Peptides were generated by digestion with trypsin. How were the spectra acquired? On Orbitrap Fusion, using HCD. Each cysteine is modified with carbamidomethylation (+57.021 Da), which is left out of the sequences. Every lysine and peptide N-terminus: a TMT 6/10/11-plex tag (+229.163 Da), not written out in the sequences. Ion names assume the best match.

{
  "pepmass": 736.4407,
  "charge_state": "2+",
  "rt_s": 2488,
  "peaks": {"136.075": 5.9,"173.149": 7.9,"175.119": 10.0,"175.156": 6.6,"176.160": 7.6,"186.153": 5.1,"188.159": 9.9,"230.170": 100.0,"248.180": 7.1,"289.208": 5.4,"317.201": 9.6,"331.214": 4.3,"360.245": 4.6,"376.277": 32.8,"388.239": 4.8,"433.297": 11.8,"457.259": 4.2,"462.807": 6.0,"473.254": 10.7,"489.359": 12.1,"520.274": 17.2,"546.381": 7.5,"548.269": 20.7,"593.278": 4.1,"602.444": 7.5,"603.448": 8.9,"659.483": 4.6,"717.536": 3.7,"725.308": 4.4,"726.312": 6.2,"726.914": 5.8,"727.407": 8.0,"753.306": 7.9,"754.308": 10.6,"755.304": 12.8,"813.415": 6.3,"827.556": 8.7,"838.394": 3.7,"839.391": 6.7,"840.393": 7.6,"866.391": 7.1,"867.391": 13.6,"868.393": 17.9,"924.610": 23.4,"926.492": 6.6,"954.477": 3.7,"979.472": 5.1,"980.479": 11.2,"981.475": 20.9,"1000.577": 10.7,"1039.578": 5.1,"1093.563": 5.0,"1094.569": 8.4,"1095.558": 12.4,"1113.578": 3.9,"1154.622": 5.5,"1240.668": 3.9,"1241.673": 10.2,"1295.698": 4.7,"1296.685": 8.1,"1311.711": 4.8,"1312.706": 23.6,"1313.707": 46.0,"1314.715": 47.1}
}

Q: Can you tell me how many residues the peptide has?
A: The peptide has 10 residues.

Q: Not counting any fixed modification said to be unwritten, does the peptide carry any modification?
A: None to report.

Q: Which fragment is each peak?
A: 230.170 -> whole tag; 376.277 -> y1; 924.610 -> y7; 548.269 -> b3; 520.274 -> a3; 433.297 -> y2; 827.556 -> y6; 546.381 -> y3; 926.492 -> b7; 813.415 -> b6; 462.807 -> y7(2+); 1039.578 -> b8; 388.239 -> b2; 360.245 -> a2; 331.214 -> b1

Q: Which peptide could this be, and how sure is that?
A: TGCPPALLGK
Reliability: 99%